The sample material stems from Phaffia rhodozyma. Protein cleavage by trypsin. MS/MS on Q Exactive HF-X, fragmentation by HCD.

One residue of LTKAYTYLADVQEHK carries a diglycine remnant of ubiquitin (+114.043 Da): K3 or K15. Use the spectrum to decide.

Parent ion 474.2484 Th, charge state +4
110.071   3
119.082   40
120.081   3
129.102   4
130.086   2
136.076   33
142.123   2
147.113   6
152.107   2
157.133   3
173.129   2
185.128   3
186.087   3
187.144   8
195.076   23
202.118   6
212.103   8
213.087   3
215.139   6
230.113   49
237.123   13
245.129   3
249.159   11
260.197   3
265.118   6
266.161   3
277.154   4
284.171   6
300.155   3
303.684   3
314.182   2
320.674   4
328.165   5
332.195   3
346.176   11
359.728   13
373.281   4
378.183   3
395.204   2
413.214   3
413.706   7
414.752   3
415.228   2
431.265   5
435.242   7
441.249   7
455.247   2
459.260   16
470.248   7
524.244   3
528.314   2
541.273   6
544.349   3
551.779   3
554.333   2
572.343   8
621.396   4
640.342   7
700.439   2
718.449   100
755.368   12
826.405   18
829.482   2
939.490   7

A fit to y(7)++ at 413.706, y(6) at 755.368 and y(7) at 826.405 is obtained with K3 and not with K15. The site of modification is K3; the peptide is LTK(gg)AYTYLADVQEHK.

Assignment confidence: 0.99
Ions assigned: 110.07: immonium H, 129.10: y(1)-H2O, 130.09: y(1)-NH3, 136.08: immonium Y, 147.11: y(1), 187.14: a(2), 215.14: b(2), 266.16: y(2)-H2O, 284.17: y(2), 300.16: internal-LAD, 320.67: y(5)++, 378.18: y(6)++, 395.20: y(3)-H2O, 413.21: y(3), 413.71: y(7)++, 415.23: internal-TK(gg)A, 470.25: y(8)++, 524.24: y(4)-NH3, 528.31: b(4), 541.27: y(4), 551.78: y(9)++, 640.34: y(5), 755.37: y(6), 826.41: y(7), 939.49: y(8)